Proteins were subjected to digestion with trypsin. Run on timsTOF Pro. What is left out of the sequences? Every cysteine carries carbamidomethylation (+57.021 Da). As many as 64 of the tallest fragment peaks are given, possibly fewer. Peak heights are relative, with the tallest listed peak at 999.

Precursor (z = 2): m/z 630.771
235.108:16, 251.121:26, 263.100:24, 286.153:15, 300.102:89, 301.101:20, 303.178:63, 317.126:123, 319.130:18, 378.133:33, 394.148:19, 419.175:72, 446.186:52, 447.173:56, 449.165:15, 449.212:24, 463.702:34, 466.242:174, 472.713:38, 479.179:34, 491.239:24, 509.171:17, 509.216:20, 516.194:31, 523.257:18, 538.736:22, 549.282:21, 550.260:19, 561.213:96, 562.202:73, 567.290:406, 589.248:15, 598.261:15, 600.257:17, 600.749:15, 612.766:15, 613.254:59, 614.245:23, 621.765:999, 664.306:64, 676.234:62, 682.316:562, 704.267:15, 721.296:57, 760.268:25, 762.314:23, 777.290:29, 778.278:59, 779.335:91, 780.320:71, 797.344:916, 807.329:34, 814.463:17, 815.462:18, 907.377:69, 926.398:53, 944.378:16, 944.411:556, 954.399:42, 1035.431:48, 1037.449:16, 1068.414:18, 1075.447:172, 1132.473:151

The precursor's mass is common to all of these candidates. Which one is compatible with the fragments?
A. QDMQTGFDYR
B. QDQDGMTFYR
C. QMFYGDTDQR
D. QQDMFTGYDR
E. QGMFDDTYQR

Choose E, QGMFDDTYQR. Matched b and y ions stand at 1 for A, 1 for B, 2 for C, 1 for D and 10 for E.

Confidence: firm, 99%
Fragment annotation: 286.15 y2-NH3, 300.10 b3-NH3, 303.18 y2, 317.13 b3, 378.13 int. FDD, 446.19 b4-H2O, 447.17 b4-NH3, 449.21 y3-NH3, 463.70 y7-H2O^2, 466.24 y3, 472.71 y7^2, 479.18 int. FDDT, 509.17 int. MFDD, 549.28 y4-H2O, 550.26 y4-NH3, 561.21 b5-H2O, 562.20 b5-NH3, 567.29 y4, 621.77 prec-H2O^2, 664.31 y5-H2O, 676.23 b6-H2O, 682.32 y5, 777.29 b7-H2O, 778.28 b7-NH3, 779.34 y6-H2O, 780.32 y6-NH3, 797.34 y6, 926.40 y7-H2O, 944.41 y7, 1068.41 b9-H2O, 1075.45 y8, 1132.47 y9